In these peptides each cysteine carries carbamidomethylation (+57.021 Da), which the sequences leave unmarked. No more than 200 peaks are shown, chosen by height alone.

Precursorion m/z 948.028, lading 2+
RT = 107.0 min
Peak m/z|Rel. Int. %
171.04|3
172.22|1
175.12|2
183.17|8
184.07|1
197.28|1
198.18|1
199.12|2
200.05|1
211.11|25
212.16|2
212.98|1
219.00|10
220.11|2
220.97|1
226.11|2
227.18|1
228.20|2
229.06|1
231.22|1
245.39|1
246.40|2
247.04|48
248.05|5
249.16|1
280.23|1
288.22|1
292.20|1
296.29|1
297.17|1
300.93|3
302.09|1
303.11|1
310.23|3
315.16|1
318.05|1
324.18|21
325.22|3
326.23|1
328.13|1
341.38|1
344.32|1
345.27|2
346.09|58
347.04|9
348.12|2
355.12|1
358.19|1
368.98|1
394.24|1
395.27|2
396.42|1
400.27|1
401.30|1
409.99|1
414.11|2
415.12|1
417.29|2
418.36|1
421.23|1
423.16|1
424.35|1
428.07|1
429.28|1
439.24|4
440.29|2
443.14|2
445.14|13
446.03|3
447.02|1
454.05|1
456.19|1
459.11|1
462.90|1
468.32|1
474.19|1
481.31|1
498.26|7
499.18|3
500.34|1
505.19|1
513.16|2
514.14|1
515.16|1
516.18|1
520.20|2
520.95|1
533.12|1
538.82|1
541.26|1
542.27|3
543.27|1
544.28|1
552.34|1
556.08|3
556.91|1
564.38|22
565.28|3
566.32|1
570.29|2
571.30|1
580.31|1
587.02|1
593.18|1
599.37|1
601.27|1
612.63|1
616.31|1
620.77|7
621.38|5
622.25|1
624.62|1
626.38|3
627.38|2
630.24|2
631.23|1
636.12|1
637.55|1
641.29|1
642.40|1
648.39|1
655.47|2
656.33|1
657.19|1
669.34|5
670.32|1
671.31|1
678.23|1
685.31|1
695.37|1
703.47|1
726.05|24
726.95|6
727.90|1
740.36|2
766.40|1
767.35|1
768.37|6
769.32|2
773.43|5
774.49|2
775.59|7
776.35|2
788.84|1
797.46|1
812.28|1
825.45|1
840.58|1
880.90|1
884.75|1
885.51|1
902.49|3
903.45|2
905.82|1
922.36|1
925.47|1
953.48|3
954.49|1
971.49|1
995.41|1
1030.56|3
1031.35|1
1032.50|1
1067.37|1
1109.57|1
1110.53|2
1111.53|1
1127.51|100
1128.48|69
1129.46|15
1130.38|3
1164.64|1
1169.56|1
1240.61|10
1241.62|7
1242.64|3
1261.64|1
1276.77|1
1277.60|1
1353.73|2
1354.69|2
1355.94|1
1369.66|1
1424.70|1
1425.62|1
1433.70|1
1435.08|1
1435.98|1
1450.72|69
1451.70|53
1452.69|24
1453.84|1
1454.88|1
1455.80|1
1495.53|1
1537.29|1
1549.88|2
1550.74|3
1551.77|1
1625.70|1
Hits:
* DMVVPLLPQEFQPLIR (99%)
PTMs: none
Chemical formula: C88H143N21O23S
Calculated mass: 1894.0386 Da
Matched intensity: 66%
Protein match: Poly(3-hydroxyalkanoate) polymerase subunit PhaE (phaE, D6GU10)
Protein positions: 160-175
What each peak is: 175.12 -> y1 | 498.26 -> y4 | 626.38 -> y5 | 773.43 -> y6 | 902.49 -> y7 | 1030.56 -> y8 | 1127.51 -> y9 | 564.38 -> y9²⁺ | 1240.61 -> y10 | 620.77 -> y10²⁺ | 1353.73 -> y11 | 1450.72 -> y12 | 726.05 -> y12²⁺ | 1549.88 -> y13 | 775.59 -> y13²⁺ | 247.04 -> b2 | 346.09 -> b3 | 445.14 -> b4 | 542.27 -> b5 | 768.37 -> b7 | 219.00 -> a2 | 446.03 -> b4 iso1 | 499.18 -> y4 iso1 | 543.27 -> b5 iso1 | 769.32 -> b7 iso1 | 774.49 -> y6 iso1 | 903.45 -> y7 iso1 | 1128.48 -> y9 iso1 | 1354.69 -> y11 iso1 | 1451.70 -> y12 iso1

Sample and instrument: The sample originates from Filifactor alocis. Sample conditions: material: cells; medium: fastidious anaerobe agar; time: 3 days; extract: tryptic digest (PreOmics iST). Protease: trypsin. For these measurements the instrument was Orbitrap Fusion and fragmentation was done by HCD. Low-resolution MS/MS; allow 0.5 m/z on fragment masses.